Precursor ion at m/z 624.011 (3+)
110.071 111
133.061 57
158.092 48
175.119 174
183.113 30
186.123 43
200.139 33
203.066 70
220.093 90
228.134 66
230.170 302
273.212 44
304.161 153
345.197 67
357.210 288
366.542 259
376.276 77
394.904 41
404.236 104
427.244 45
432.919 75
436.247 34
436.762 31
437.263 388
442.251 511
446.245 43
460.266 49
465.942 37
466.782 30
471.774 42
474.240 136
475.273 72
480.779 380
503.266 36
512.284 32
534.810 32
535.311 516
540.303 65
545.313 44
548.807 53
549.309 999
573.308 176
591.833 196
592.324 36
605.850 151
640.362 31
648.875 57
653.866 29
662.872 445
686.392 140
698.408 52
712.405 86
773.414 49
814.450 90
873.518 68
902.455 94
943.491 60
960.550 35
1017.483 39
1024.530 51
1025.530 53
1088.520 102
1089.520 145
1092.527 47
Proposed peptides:
- (tmt)-NK(tmt)GDSHLNVQVSN	99%
Elemental formula: C73[13C]8H134N22[15N]2O26 | Matched intensity: 42% | Bonds covered: 8 of 12 | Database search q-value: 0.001 | Cleavage: one end was not made by the enzyme
Assigned peaks:
110.071 111 Imm-H
133.061 57 y1
158.092 48 ?
175.119 174 ?
183.113 30 ?
186.123 43 ?
200.139 33 ?
203.066 70 y2-NH3
220.093 90 y2
228.134 66 ?
230.170 302 tag ion
273.212 44 ?
304.161 153 ?
345.197 67 ?
357.210 288 ?
366.542 259 ?
376.276 77 ?
394.904 41 ?
404.236 104 ?
427.244 45 ?
432.919 75 ?
436.247 34 ?
436.762 31 ?
437.263 388 b4²⁺
442.251 511 ?
446.245 43 ?
460.266 49 ?
465.942 37 ?
466.782 30 ?
471.774 42 b5-H2O²⁺
474.240 136 ?
475.273 72 ?
480.779 380 b5²⁺
503.266 36 ?
512.284 32 ?
534.810 32 ?
535.311 516 ?
540.303 65 b6-H2O²⁺
545.313 44 ?
548.807 53 ?
549.309 999 b6²⁺
573.308 176 ?
591.833 196 ?
592.324 36 ?
605.850 151 b7²⁺
640.362 31 ?
648.875 57 ?
653.866 29 b8-H2O²⁺
662.872 445 b8²⁺
686.392 140 ?
698.408 52 ?
712.405 86 b9²⁺
773.414 49 y7
814.450 90 ?
873.518 68 b4
902.455 94 ?
943.491 60 ?
960.550 35 b5
1017.483 39 ?
1024.530 51 ?
1025.530 53 ?
1088.520 102 ?
1089.520 145 ?
1092.527 47 ?

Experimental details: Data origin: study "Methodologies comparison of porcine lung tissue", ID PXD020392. The sample is from Sus scrofa domesticus. Sample details: material: lung tissue; tmt mix: control and hydrogen sulfide inhalation lung samples; fraction: fraction 4. Digest: trypsin. Recorded with HCD fragmentation (instrument: Orbitrap Fusion Lumos).